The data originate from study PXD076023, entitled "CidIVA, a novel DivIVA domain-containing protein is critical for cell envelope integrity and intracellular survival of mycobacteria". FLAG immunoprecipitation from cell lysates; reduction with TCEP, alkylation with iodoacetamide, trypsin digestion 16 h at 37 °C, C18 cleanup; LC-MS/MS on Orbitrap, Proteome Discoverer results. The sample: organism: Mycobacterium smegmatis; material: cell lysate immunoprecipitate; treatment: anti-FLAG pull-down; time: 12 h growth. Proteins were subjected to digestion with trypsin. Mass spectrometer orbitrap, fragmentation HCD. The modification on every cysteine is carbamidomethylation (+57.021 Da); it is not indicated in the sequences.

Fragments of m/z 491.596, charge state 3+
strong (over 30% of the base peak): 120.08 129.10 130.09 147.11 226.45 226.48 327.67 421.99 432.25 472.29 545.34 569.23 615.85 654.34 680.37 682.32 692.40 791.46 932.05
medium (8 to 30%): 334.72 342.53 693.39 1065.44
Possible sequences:
#1 TSEHNIVFLEGVK, 0.99
Calculated monoisotopic mass: 1471.7671 Da
Annotated peaks: 120.08 (Imm-F) | 129.10 (y1-H2O) | 130.09 (y1-NH3) | 147.11 (y1) | 432.25 (y4) | 545.34 (y5) | 569.23 (b5) | 682.32 (b6) | 692.40 (y6)